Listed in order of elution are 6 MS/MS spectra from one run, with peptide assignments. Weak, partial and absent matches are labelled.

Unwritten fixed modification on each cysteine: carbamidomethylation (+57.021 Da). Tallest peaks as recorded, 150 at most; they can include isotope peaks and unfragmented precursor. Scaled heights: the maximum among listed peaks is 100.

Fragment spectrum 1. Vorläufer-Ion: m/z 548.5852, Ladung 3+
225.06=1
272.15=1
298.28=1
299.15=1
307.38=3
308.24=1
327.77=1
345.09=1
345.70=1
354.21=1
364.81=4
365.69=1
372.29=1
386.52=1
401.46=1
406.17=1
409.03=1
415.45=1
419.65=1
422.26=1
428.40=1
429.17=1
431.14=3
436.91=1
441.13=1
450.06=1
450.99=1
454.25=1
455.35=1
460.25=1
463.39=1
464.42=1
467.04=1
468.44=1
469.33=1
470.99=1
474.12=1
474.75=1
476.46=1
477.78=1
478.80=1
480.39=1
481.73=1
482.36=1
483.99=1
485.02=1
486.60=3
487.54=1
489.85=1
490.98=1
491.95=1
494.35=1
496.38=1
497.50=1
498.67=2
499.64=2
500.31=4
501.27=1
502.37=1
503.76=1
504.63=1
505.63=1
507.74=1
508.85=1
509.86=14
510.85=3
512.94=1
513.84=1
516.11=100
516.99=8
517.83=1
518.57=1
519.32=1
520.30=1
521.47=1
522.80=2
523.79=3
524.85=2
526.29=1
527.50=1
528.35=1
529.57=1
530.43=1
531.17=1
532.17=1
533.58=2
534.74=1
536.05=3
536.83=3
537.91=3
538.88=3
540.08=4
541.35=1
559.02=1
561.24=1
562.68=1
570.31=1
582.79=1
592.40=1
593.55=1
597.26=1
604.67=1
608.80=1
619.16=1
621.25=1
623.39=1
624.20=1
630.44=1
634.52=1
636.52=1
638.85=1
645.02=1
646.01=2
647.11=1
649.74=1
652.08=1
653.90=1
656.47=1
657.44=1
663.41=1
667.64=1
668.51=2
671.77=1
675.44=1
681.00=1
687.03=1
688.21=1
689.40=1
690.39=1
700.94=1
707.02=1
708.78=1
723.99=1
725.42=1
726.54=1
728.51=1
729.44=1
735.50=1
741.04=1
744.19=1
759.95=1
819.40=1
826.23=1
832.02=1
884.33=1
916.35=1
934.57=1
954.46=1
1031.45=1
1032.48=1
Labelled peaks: y5 2+ at 307.38; y6 2+ +D at 364.81; y11 3+ at 431.14; parent-H3PO4 3+ at 516.11
Proposed peptide: S[Phospho]VSPHRGDDQGRPR
Match probability: 0.55
Other candidates: SVS[Phospho]PHRGDDQGRPR (0.45)
Localization is not certain.
From protein: Regulating synaptic membrane exocytosis protein 1 (Rims1, Q99NE5)

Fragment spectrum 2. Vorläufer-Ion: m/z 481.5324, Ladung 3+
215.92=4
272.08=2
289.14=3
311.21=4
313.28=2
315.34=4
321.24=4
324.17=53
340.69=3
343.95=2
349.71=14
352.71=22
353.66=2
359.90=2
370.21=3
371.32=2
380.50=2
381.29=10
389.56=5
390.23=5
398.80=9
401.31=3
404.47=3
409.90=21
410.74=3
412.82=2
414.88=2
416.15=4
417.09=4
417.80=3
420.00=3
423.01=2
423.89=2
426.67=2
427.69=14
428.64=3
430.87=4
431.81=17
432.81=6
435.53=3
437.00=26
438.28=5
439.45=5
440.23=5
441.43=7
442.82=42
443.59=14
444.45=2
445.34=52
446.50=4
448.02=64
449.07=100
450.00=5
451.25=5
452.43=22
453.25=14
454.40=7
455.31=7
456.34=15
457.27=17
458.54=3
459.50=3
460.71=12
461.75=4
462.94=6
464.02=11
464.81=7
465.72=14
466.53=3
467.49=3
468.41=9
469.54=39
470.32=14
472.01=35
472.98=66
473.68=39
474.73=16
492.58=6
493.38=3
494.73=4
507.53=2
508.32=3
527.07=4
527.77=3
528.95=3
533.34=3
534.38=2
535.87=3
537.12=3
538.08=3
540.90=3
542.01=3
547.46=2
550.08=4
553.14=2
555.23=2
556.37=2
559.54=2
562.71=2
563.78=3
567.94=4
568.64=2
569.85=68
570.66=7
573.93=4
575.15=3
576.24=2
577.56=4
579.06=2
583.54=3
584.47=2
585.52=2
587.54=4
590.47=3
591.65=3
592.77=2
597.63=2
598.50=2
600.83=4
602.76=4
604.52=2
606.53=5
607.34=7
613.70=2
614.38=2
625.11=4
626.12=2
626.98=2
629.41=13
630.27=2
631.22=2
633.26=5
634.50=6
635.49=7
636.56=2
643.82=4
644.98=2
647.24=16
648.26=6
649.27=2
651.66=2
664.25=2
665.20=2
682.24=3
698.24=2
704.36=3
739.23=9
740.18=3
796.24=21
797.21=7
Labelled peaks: y2 +NR at 289.14; y5 +PCT at 647.24; y5 2+ at 324.17; y6 +G at 704.36; y6 2+ at 352.71; y7 2+ +G at 381.29; y8 2+ +G at 409.90; b6 at 682.24; b7 +G at 739.23; b8 +G at 796.24; b8 2+ at 398.80; b8-H3PO4 2+ at 349.71; parent-H3PO4 3+ at 449.07; y5 isotope at 648.26; b7 isotope at 740.18; b8 isotope at 797.21
Proposed peptide: RDS[Phospho]VSGGGPCTNR
Match probability: 0.85
Other candidates: RDSVS[Phospho]GGGPCTNR (0.10)
Localization is not certain.
Precursor error: -1.1 ppm | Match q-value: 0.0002 | From protein: Glutamate receptor ionotropic, NMDA 2B (Grin2b, Q01097) | Order not fixed by the main ion series: R1-S5, P9-T11, N12-R13

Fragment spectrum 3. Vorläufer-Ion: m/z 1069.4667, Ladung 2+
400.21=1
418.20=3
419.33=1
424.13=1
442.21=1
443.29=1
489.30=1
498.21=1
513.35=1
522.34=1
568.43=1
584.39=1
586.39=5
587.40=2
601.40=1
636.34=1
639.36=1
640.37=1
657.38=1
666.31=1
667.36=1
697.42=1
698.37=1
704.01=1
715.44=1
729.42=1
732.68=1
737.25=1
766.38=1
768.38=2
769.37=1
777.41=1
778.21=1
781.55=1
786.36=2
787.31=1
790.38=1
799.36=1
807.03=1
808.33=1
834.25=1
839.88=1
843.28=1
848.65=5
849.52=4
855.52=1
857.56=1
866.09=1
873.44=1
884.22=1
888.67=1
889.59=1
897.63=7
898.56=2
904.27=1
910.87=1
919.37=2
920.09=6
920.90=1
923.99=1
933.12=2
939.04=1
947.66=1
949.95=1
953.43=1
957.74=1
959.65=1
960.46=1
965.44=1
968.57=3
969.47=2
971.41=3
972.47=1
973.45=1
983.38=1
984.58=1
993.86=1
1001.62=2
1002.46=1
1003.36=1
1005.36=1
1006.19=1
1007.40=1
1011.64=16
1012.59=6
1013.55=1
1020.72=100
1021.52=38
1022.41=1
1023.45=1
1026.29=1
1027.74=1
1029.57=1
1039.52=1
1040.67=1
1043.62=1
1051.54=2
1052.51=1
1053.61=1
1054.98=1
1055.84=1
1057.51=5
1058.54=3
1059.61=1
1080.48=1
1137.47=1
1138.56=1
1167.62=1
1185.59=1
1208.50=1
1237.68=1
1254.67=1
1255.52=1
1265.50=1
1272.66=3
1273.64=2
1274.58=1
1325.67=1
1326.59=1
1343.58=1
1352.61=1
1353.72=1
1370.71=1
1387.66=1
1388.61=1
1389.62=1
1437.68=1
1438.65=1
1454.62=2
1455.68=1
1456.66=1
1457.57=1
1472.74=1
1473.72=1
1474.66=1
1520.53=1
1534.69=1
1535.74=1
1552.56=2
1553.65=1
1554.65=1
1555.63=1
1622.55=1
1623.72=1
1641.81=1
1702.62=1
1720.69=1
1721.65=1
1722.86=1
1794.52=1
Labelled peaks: y4 at 418.20; y6 +PA at 586.39; y11 at 1057.51; y13 +SK at 1272.66; y18 2+ at 897.63; y20 2+ +AA at 968.57; parent-H3PO4 2+ at 1020.72; y4 isotope at 419.33; y6 isotope at 587.40; y11 isotope at 1058.54; y13 isotope at 1273.64
Proposed peptide: SDAAPAAS[Phospho]DSKPSSAEPAPSSK
Match probability: 0.80
Other candidates: anything else (0.20)

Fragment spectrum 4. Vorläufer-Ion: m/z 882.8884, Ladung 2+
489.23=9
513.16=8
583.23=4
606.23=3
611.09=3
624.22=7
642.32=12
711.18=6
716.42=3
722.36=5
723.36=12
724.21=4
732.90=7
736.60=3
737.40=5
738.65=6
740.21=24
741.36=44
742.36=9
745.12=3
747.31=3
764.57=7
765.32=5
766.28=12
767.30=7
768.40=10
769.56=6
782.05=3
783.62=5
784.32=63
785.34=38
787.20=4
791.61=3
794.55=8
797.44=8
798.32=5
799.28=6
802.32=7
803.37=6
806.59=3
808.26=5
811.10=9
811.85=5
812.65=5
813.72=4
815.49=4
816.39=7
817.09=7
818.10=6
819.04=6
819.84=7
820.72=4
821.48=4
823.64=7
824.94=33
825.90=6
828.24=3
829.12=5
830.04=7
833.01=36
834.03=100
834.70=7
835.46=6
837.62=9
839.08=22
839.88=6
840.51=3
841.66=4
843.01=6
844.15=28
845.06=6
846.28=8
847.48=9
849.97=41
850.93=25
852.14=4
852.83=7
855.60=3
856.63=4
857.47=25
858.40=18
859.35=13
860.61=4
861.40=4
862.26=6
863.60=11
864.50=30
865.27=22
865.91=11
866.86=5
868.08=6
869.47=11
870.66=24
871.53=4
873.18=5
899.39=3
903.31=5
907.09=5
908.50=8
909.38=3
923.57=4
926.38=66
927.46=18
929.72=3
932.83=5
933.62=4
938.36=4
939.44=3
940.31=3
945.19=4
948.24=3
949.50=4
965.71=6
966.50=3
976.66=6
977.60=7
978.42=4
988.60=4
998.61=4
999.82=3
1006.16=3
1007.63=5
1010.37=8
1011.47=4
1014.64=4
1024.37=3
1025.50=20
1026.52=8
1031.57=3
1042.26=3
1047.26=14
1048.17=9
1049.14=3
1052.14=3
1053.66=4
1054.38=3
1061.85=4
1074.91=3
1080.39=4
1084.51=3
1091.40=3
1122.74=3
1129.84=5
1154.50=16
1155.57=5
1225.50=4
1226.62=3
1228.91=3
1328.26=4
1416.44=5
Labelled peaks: y7 at 768.40; y8 +T at 869.47; y9 +G at 926.38; y10 +V at 1025.50; y11 +E at 1154.50; y12 +A at 1225.50; b6 at 611.09; b7 +E at 740.21; b11 at 1054.38; b14 +QYA at 1416.44; b6-H3PO4 at 513.16; b7-H3PO4 at 642.32; b8-H3PO4 at 741.36; b9-H3PO4 at 798.32; b10-H3PO4 at 899.39; b12-H3PO4 at 1084.51; parent-H3PO4 2+ at 834.03; b8-H3PO4 isotope at 742.36; y7 isotope at 769.56; y9 isotope at 927.46; y10 isotope at 1026.52; y11 isotope at 1155.57; y12 isotope at 1226.62
Proposed peptide: DSVS[Phospho]AAEVGTGQYATTK
Match probability: 0.75
Other candidates: DS[Phospho]VSAAEVGTGQYATTK (0.20)
Localization is not certain.

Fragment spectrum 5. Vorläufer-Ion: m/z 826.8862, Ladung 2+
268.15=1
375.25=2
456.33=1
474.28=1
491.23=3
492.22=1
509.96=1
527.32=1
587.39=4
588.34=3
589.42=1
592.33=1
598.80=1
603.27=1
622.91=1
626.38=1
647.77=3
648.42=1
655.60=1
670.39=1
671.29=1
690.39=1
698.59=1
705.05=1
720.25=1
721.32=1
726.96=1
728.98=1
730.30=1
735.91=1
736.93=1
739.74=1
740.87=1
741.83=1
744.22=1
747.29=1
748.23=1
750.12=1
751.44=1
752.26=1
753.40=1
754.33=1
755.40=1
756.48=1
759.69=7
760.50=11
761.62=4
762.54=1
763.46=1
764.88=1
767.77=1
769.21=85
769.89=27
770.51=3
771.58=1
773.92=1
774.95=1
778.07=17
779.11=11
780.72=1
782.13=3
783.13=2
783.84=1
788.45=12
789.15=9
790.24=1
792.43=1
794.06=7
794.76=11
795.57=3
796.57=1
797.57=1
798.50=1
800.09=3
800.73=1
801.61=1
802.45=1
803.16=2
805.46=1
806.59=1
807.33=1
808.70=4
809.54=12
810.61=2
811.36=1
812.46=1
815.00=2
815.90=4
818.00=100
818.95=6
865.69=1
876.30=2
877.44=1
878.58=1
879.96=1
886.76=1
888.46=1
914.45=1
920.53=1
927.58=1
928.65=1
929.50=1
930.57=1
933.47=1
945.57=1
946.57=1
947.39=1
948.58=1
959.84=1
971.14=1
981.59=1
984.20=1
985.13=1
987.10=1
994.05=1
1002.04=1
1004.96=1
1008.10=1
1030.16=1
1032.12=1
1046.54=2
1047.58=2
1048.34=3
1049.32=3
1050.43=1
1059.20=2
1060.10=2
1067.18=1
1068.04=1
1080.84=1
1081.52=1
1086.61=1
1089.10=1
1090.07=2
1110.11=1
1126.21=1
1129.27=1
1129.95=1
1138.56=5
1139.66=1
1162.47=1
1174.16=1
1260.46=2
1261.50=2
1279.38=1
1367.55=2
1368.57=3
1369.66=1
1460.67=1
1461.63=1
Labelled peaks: y3 +SLR at 375.25; y5 +LV at 587.39; y13 at 1367.55; b10-H2O at 1048.34; b12-H2O at 1260.46; parent-H3PO4 2+ at 778.07; parent-H2O 2+ at 818.00; b12-H2O isotope at 1261.50
Proposed peptide: ERPGS[Phospho]TGEGDLVSLR
Match probability: 0.70
Other candidates: ERPGST[Phospho]GEGDLVSLR (0.25)
Localization is not certain.
From protein: G protein-regulated inducer of neurite outgrowth 1 (Gprin1, Q3UNH4)

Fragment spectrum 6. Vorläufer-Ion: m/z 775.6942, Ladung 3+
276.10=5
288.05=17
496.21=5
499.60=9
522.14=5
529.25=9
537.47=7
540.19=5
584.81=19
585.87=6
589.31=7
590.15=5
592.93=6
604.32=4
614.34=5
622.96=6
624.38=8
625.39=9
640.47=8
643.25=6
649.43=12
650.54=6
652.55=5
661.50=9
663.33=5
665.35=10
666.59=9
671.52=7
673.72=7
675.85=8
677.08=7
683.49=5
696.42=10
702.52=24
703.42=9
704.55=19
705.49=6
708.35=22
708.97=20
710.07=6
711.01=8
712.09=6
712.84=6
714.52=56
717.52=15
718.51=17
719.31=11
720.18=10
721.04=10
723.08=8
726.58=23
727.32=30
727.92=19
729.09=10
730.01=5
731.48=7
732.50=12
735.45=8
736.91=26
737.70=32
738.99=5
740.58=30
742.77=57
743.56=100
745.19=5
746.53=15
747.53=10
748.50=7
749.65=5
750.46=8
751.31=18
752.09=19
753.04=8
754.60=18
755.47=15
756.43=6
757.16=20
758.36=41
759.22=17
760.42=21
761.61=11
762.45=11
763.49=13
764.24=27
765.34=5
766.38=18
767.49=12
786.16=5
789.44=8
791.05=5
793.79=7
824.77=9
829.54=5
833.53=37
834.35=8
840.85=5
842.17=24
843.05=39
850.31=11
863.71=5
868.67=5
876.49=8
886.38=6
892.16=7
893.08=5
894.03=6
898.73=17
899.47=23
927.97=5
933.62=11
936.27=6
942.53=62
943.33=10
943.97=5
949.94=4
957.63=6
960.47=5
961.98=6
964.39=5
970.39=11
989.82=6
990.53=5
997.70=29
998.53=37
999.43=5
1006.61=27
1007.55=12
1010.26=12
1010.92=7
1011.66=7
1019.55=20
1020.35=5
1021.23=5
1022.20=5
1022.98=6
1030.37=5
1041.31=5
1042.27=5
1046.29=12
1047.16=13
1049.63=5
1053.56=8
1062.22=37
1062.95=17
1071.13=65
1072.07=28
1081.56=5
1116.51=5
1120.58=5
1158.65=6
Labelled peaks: y2 +LR at 288.05; y8 at 998.53; y10 2+ +GL at 584.81; y11 2+ +E at 649.43; y16 2+ at 942.53; y17 2+ +Q at 1006.61; y18 2+ +E at 1071.13; b5 at 529.25; b8 +IEQ at 899.47; b15 2+ at 843.05; b18 2+ +S[Phospho]AD at 1019.55; parent-H3PO4 3+ at 742.77; y8 isotope at 999.43
Proposed peptide: AIEQSIEQEEGLNRSS[Phospho]ADLR
Match probability: 0.50
Other candidates: AIEQSIEQEEGLNRS[Phospho]SADLR (0.45)
Localization is not certain.
From protein: Syntaxin-1B (Stx1b, P61264)

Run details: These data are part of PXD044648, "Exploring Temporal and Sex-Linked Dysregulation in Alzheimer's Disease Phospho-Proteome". Material from Mus musculus was analysed. Recorded for this sample: material: hippocampus; time: 9 months of age; extract: TiO2-enriched phosphopeptides. Protease used: trypsin. Instrument: LTQ Orbitrap Elite (fragmentation by CID). Low-resolution MS/MS; allow 0.5 m/z on fragment masses.